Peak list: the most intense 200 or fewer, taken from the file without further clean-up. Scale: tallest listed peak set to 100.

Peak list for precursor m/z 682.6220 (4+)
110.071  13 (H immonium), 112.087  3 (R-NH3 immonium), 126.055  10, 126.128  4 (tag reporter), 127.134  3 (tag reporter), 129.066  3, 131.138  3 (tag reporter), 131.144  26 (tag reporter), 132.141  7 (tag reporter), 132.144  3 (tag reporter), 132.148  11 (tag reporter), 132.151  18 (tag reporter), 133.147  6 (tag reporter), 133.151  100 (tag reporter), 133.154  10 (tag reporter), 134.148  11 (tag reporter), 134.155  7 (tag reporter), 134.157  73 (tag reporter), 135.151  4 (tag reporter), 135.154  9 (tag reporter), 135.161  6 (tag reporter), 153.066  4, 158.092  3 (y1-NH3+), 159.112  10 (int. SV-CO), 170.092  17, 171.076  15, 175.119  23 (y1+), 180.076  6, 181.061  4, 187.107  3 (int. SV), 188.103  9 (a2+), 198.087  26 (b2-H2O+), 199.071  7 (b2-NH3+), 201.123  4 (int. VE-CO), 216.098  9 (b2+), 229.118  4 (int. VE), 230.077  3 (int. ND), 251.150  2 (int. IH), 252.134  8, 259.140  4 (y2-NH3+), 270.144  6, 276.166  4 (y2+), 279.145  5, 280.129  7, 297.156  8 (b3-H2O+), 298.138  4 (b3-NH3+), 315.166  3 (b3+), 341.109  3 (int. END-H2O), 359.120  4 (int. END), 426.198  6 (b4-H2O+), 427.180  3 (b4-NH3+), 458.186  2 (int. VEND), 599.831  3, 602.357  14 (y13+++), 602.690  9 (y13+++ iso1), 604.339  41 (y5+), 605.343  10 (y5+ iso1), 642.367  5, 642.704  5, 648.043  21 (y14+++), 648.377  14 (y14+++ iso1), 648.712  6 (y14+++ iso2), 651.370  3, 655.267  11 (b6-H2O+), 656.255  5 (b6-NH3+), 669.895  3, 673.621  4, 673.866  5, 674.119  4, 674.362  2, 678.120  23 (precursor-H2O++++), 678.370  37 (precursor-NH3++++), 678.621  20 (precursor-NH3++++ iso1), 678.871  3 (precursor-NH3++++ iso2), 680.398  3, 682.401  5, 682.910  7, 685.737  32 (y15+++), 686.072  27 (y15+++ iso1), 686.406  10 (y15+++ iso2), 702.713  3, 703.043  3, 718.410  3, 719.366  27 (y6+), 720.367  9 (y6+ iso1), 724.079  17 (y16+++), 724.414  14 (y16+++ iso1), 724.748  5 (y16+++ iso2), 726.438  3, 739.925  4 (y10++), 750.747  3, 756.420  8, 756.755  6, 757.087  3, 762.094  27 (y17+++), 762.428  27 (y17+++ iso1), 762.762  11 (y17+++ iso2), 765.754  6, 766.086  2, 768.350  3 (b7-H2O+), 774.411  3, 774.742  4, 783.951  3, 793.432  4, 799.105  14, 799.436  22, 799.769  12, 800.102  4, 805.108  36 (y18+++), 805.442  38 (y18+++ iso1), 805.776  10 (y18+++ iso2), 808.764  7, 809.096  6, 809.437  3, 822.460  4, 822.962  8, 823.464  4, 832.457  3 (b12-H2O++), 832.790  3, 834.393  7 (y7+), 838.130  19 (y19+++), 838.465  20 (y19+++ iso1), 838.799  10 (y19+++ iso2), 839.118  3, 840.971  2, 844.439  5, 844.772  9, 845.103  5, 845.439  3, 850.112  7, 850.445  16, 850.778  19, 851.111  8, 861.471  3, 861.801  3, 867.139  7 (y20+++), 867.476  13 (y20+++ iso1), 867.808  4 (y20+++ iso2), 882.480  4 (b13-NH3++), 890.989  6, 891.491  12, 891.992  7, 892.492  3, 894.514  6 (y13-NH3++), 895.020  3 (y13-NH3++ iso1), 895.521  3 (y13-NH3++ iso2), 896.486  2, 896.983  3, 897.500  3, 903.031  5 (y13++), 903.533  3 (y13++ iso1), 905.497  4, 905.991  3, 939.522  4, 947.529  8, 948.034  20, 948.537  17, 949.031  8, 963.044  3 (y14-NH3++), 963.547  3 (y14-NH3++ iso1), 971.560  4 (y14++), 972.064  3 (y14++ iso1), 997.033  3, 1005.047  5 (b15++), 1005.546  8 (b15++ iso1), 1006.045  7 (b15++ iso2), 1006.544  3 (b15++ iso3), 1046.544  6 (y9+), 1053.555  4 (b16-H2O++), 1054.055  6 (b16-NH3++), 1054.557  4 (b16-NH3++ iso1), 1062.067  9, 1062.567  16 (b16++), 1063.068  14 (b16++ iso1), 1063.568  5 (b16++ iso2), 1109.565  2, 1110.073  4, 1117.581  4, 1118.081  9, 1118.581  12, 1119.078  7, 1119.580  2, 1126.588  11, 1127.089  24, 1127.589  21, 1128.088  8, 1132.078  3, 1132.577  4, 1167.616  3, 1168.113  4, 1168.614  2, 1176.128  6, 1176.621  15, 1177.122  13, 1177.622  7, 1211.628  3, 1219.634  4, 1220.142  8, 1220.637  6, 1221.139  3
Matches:
1. QSVENDIHGLRK(tmtpro)VIDDTNITR (99%)
Molecular formula: C109[13C]7H196N34[15N]2O39; Error: -1.7 ppm; Bonds covered: 15 of 20; From protein: Keratin, type I cytoskeletal 18 (KRT18, P05783); Species: Homo sapiens; Measured neutral mass: 2726.459 Da

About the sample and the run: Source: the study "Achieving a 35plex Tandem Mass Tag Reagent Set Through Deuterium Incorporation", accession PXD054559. The sample derives from Homo sapiens. Sample conditions: material: cells. The proteins underwent trypsin digestion. Fragmentation | HCD.